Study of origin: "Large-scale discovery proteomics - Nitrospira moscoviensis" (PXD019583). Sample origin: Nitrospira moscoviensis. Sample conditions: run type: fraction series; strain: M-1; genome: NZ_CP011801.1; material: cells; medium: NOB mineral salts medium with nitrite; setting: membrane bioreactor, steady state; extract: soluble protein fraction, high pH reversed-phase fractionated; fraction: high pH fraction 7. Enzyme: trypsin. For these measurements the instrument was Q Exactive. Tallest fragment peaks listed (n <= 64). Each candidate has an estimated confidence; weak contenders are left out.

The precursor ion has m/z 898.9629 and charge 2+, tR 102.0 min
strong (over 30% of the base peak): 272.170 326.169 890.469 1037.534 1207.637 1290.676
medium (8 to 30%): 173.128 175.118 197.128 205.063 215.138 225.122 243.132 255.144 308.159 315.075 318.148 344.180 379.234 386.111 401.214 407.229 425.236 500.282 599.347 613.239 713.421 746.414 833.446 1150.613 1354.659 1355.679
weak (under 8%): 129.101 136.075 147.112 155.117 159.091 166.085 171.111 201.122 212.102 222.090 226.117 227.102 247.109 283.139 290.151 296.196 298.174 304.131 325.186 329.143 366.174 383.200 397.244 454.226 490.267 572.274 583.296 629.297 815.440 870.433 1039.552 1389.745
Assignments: 175.118: y1, 272.170: y2, 401.214: y3, 500.282: y4, 599.347: y5, 746.414: y6, 833.446: y7, 890.469: y8, 1037.534: y9, 1150.613: y10, 1207.637: y11, 1354.659: y12, 243.132: b2, 344.180: b3, 255.144: y2-NH3, 383.200: y3-H2O, 815.440: y7-H2O, 1290.676: y12-CH4SO, 1389.745: y13-CH4SO, 225.122: b2-H2O, 326.169: b3-H2O, 425.236: b4-H2O, 572.274: b5-H2O, 629.297: b6-H2O, 215.138: a2, 171.111: int. GL, 173.128: int. TV-CO, 201.122: int. TV, 205.063: int. M[+15.9949]G, 227.102: int. EP, 247.109: int. VM[+15.9949], 304.131: int. VM[+15.9949]G, 318.148: int. M[+15.9949]GL
Leading candidate: ELTVM[+15.9949]GLFGSFVVEPR
Reliability: 0.99
Runners-up: nothing close
Elemental formula: C82H129N19O24S
Error: -3.7 ppm
Explained intensity: 73%
From protein: Plastocyanin-like domain-containing protein (NITMOv2_3660, A0A0K2GHG0)
Residues: 288-303
Species: Nitrospira moscoviensis
Residues the ladder does not order: E1-L2